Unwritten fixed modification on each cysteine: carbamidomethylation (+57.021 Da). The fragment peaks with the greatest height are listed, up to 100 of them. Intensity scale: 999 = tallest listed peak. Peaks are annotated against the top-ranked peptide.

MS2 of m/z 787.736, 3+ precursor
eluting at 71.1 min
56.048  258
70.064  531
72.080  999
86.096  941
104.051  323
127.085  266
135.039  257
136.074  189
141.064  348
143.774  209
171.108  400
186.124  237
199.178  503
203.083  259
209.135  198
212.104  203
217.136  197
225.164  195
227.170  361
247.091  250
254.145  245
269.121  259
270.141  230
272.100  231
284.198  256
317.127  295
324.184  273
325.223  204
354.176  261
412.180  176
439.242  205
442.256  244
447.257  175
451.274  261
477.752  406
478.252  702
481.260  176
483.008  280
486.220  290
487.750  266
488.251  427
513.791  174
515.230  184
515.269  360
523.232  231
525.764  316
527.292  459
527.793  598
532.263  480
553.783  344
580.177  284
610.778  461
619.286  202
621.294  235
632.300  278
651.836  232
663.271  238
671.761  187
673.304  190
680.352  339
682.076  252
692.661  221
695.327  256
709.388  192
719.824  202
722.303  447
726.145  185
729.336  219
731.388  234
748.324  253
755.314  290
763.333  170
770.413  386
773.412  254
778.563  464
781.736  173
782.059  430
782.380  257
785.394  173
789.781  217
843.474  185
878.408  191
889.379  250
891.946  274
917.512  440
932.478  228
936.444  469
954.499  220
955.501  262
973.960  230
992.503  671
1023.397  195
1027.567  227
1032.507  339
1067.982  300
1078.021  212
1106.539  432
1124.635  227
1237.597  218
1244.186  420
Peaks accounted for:
680.35: y6
992.50: y9
1106.54: y10
553.78: y10^2
1237.60: y11
619.29: y11^2
284.20: b3
954.50: b9
477.75: b9^2
527.29: b10^2
891.95: b17^2
878.41: y8-NH3
487.75: y9-H2O^2
488.25: y9-NH3^2
610.78: y11-NH3^2
932.48: b18-H2O^2
199.18: a2
781.74: p-H2O^3
782.06: p-NH3^3
317.13: internal AMN
70.06: imm(P)
72.08: imm(V)
86.10: imm(L/I)
104.05: imm(M)
527.79: b10^2 iso1
955.50: b9 iso1
Top candidate: LIGDAAK(carb)NQVAMNPTNTVFDAK (35%)

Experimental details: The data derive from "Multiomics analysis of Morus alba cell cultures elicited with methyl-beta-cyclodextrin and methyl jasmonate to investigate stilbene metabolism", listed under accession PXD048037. Organism(s): Morus alba. Sample details: material: suspension culture cells; extract: total protein, phenol extraction, tryptic digest. The digestion used trypsin. Fragmentation was carried out by CID, with 6550 iFunnel Q-TOF LC/MS as the instrument.